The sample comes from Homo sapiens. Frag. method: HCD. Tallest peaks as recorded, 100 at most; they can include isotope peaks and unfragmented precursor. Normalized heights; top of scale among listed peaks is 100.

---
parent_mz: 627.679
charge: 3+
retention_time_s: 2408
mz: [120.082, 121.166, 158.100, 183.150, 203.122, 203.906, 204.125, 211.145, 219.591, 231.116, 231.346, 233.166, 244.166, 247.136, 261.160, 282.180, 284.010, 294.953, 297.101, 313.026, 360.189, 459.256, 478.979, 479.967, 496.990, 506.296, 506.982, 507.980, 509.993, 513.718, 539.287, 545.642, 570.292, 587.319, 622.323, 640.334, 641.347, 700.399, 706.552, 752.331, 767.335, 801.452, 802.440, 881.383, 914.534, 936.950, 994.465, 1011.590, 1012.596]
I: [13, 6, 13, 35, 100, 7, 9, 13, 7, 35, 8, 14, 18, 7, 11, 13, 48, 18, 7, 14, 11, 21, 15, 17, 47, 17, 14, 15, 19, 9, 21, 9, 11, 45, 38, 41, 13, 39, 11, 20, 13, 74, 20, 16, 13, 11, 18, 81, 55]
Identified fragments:
mz,ion
244.166,y2 +PK
459.256,y4 +SQ
587.319,y5 +Q
700.399,y6 +L
801.452,y7 +T
914.534,y8 +L
1011.590,y9 +P
506.296,y9^2
231.116,b2 +MV
570.292,y5-NH3
203.122,a2
183.150,internal-PL-CO
211.145,internal-PL
282.180,internal-PLA
539.287,internal-PLAEQ
640.334,internal-PLAEQT
204.125,a2 M+1
1012.596,y9 M+1
Candidates, best first: {"MVPLAEQTPLTLQSQPK": "99%"}
Bonds covered: 8 of 16
Source protein: Zinc finger and SCAN domain-containing protein 9 (ZSCAN9, O15535)
Protein positions: 155-171
Residues whose order the peaks leave open: M1-V2, P3-T8, S14-Q15, P16-K17